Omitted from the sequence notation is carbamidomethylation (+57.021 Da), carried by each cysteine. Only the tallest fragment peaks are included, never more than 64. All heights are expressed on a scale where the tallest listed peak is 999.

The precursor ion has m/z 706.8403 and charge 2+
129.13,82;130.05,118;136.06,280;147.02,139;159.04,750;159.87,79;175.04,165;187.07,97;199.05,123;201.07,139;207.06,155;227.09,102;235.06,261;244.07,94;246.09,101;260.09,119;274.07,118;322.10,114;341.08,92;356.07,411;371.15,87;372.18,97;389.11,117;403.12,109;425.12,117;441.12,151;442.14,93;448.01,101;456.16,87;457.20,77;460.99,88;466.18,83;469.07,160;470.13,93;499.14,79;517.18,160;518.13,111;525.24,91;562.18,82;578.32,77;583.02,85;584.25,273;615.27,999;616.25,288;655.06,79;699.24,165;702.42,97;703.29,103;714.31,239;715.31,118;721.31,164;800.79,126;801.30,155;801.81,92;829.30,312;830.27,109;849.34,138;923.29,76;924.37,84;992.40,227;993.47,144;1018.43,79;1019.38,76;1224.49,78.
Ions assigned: 147.02 -> y1+ +K | 260.09 -> y2+ +I | 389.11 -> y3+ +E | 615.27 -> y5+ +PE | 714.31 -> y6+ +V | 829.30 -> y7+ +D | 992.40 -> y8+ +Y | 235.06 -> b2+ +FS | 584.25 -> b4+ +WY | 699.24 -> b5+ +D | 130.05 -> y1-NH3+ | 371.15 -> y3-H2O+ | 403.12 -> b3-H2O+ | 207.06 -> a2+ | 136.06 -> Imm-Y | 159.04 -> Imm-W | 616.25 -> y5+ isotope | 715.31 -> y6+ isotope | 830.27 -> y7+ isotope | 993.47 -> y8+ isotope
Match: FSWYDVPEEIK [99%]
Mods: none | Molecular formula: C68H93N13O20 | Calculated mass: 1411.6660 Da | Error: +0.0 ppm | Explained intensity: 51% | Cleavages seen: 8 of 10 | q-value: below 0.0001 | Precursor neutral mass: 1411.666 Da

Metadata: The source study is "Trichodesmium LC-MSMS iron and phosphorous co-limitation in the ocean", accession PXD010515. The origin of the sample is Trichodesmium erythraeum IMS101. Conditions of this sample: strain: IMS101. The proteins had been digested by trypsin. For these measurements the instrument was Orbitrap Fusion. Fragment tolerance: 0.5 m/z.